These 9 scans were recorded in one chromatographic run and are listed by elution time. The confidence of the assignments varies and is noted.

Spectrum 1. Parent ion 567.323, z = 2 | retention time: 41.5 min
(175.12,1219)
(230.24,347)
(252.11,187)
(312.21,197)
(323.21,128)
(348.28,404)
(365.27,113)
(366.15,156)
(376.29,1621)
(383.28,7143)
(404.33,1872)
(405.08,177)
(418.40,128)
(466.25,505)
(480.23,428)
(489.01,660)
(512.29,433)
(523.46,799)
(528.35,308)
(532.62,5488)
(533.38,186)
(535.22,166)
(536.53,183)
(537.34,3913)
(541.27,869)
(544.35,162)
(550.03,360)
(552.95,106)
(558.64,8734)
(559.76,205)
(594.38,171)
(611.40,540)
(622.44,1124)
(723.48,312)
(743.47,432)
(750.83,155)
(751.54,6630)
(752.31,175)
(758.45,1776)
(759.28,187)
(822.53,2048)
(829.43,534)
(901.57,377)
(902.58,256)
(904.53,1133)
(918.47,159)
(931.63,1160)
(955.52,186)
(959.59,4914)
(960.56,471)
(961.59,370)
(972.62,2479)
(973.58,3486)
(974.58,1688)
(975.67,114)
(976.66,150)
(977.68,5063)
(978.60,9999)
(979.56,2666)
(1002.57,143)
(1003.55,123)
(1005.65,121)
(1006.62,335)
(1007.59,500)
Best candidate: [TMTpro]-AFVEAHR (95%)
Modified residues: a TMTpro tag on the N-terminus; Organism: Streptomyces venezuelae
Peak identities:
y1: 175.12
y2: 312.21
a1: 348.28
b1: 376.29
y3: 383.28
y4: 512.29
b2: 523.46
precursor-H2O++: 558.64
y5: 611.40
b3: 622.44
a4: 723.48
b4: 751.54
y6: 758.45
y6 iso1: 759.28
b5: 822.53
a6: 931.63
b6: 959.59
b6 iso1: 960.56

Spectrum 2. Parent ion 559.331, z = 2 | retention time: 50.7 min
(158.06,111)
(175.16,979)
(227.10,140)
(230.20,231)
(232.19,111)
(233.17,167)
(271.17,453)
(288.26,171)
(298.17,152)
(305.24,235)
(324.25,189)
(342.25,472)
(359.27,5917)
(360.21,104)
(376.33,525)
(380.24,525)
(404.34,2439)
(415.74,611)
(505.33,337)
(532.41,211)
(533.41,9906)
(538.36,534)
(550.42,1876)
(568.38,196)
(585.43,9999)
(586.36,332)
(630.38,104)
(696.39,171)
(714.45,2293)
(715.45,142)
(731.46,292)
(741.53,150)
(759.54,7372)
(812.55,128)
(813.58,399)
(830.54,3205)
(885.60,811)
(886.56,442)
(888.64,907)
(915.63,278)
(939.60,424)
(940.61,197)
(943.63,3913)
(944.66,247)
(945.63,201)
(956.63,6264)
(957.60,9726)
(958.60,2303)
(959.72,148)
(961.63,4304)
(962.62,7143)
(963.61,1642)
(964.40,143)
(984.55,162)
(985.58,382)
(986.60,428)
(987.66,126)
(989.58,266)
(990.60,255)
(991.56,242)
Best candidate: [TMTpro]-VEPEALR (95%)
Modified residues: a TMTpro tag on the N-terminus
Peak identities:
y1: 175.16
y2-NH3: 271.17
y2: 288.26
y3-NH3: 342.25
y3: 359.27
y3 iso1: 360.21
a1: 376.33
b1: 404.34
a2: 505.33
b2: 533.41
precursor-H2O++: 550.42
y5: 585.43
y5 iso1: 586.36
y6: 714.45
y6 iso1: 715.45
a4: 731.46
b4: 759.54
b5-H2O: 812.55
b5: 830.54
a6: 915.63
b6: 943.63
b6 iso1: 944.66

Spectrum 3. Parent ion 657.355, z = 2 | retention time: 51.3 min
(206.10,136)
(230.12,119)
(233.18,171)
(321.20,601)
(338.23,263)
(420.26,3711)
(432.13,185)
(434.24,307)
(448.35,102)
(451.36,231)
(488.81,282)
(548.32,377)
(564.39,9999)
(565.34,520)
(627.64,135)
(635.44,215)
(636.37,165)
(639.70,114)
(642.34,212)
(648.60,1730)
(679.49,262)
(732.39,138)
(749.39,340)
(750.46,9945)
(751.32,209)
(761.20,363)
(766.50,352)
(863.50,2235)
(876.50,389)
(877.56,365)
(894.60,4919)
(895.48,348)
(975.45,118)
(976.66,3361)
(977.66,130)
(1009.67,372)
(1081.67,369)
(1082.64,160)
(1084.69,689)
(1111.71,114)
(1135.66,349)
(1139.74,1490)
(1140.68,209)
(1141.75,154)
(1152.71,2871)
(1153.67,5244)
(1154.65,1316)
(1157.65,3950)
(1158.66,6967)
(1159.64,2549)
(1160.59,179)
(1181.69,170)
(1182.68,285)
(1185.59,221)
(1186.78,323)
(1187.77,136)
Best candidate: [TMTpro]-DQSDLIYR (98%)
Modified residues: a TMTpro tag on the N-terminus; Organism: Streptomyces venezuelae
Peak identities:
y2-NH3: 321.20
y2: 338.23
b1: 420.26
y3-NH3: 434.24
y3: 451.36
b2: 548.32
y4: 564.39
y4 iso1: 565.34
b3: 635.44
precursor-H2O++: 648.60
y5: 679.49
b4-H2O: 732.39
y6-NH3: 749.39
b4: 750.46
b4 iso1: 751.32
y6: 766.50
b5: 863.50
y7-H2O: 876.50
y7: 894.60
y7 iso1: 895.48
b6: 976.66
b6 iso1: 977.66
b7: 1139.74
b7 iso1: 1140.68

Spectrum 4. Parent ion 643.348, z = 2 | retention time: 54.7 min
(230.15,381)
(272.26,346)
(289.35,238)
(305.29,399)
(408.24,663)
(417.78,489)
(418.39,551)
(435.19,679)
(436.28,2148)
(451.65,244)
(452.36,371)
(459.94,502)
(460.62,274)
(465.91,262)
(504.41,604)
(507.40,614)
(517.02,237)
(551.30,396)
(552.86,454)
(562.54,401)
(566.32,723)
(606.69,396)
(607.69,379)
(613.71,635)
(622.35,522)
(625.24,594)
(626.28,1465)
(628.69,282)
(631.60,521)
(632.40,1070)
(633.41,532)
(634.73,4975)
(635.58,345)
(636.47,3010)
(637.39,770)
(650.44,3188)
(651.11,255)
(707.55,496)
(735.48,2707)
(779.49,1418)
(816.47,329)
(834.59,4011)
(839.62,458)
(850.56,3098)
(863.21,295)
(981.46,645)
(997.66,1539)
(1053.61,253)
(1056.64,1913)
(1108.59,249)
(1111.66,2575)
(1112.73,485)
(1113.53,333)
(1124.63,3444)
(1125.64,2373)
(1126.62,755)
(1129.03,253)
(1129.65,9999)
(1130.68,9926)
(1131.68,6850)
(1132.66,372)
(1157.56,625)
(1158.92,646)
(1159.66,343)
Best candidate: [TMTpro]-MAEVVYNR (95%)
Modified residues: a TMTpro tag on the N-terminus; Organism: Streptomyces venezuelae
Peak identities:
y2-NH3: 272.26
y2: 289.35
a1: 408.24
y3-NH3: 435.19
b1: 436.28
y3: 452.36
b2: 507.40
y4: 551.30
y5-H2O: 632.40
precursor-H2O++: 634.73
b3: 636.47
b3 iso1: 637.39
y5: 650.44
b4: 735.48
y6: 779.49
b5-H2O: 816.47
b5: 834.59
y7: 850.56
b6: 997.66
b7: 1111.66
b7 iso1: 1112.73

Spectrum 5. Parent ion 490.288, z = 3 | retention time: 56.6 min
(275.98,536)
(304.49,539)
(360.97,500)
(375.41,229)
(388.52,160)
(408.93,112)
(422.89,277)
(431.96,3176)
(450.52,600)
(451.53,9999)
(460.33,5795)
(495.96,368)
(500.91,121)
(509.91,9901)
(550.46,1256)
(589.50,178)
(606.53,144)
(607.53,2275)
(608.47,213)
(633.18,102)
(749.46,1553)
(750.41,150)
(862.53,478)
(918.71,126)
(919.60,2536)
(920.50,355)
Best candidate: [TMTpro]-EAEDIGVK[TMTpro] (80%) / anything else (20%)
Peak identities:
y2++: 275.98
y3++: 304.49
y4++: 360.97
b4++: 375.41
b5-H2O++: 422.89
b5++: 431.96
y1 or b6-H2O++: 451.53
b6++: 460.33
b7++: 509.91
y2: 550.46
y3: 607.53
y3 iso1: 608.47
b4: 749.46
b4 iso1: 750.41
b5: 862.53
b6: 919.60
b6 iso1: 920.50

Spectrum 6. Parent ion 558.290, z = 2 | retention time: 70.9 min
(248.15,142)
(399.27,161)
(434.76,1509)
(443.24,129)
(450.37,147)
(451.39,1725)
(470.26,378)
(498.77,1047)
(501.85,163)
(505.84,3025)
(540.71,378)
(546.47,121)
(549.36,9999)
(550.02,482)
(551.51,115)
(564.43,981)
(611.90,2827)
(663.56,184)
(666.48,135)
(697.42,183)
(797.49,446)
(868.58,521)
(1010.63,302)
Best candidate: [TMTpro]-FVDMAQT (65%) / anything else (35%)
Peak identities:
precursor-H2O++: 549.36
b3: 666.48
b4: 797.49
b5: 868.58

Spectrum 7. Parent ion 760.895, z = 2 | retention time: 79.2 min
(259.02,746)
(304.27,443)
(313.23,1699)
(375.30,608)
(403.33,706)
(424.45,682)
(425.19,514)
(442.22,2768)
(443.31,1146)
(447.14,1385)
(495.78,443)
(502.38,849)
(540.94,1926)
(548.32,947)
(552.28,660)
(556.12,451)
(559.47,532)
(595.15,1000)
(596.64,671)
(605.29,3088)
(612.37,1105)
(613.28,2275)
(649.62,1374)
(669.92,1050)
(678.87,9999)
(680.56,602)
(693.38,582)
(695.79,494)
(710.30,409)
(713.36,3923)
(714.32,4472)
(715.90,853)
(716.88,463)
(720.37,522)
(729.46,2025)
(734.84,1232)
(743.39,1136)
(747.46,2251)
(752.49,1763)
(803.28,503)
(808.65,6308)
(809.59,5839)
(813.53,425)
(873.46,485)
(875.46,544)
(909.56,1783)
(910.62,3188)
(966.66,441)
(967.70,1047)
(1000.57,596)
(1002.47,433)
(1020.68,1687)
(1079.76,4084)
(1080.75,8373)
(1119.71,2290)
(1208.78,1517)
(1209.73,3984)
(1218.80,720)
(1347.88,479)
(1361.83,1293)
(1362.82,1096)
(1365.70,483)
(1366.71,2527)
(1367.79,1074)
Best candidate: unassigned

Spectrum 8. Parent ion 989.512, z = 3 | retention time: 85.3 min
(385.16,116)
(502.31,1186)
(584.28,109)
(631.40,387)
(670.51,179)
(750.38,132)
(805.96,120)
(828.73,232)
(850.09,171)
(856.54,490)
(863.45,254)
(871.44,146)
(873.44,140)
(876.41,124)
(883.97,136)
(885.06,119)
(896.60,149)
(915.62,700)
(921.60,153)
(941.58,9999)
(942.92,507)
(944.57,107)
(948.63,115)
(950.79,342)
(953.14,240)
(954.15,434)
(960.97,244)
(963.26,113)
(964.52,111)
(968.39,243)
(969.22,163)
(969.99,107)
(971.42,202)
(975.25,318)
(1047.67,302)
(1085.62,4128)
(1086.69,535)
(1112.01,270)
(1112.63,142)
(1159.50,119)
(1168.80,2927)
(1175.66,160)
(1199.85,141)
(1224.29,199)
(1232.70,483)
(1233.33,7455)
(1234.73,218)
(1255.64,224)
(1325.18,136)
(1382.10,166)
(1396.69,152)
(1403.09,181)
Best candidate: unassigned

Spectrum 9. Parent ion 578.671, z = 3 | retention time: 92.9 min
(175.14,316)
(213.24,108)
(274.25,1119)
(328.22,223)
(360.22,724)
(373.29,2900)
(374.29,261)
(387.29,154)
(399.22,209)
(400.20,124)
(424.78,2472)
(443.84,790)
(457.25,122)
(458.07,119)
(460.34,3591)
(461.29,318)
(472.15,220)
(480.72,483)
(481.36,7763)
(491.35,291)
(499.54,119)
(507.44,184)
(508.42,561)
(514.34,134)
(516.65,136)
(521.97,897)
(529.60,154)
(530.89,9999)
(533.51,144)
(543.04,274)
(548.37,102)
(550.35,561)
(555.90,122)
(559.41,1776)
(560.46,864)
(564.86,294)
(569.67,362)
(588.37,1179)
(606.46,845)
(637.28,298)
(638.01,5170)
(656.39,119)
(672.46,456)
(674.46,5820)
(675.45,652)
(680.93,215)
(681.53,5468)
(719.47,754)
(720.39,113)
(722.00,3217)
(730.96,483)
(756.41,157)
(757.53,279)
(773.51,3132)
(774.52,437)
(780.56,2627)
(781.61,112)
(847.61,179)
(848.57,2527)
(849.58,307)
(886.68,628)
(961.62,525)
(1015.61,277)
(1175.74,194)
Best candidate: [TMTpro]-SDVLELVDVSVVR (99%)
Modified residues: a TMTpro tag on the N-terminus
Peak identities:
y1: 175.14
y2: 274.25
y3: 373.29
y3 iso1: 374.29
b5++: 424.78
y8++: 443.84
y4: 460.34
y4 iso1: 461.29
b6++: 481.36
y9++: 508.42
b7-H2O++: 521.97
b7++: 530.89
y5: 559.41
y5 iso1: 560.46
y10++: 564.86
b3-H2O or b8++: 588.37
b3: 606.46
b9++: 638.01
y6: 674.46
y6 iso1: 675.45
b10++: 681.53
b4: 719.47
b4 iso1: 720.39
b11-H2O++: 722.00
b11++: 730.96
y7: 773.51
y7 iso1: 774.52
b12++: 780.56
b5: 848.57
b5 iso1: 849.58
y8: 886.68
b6: 961.62
y9: 1015.61
b8: 1175.74

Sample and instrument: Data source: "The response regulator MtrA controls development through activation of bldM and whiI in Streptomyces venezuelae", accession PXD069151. This one is from Streptomyces venezuelae. The study asks how the response regulator MtrA controls development in Streptomyces venezuelae, whose deletion mutant is bald on R2YE but sporulates on MYM agar. Wild-type and mtrA deletion strains were grown on MYM or R2YE (without glucose) agar and compared by TMT-multiplexed proteomics. The sample: strain: NRRL B-65442; material: mycelium from agar colonies; time: 5 days; mixed channels: wild type and mtrA deletion, each on MYM agar and R2YE agar; genome: NZ_CP018074.1. The digesting enzyme was trypsin. The spectra come from Orbitrap Eclipse, and fragmentation was by CID. The fragment scans are low resolution (about ±0.5 m/z).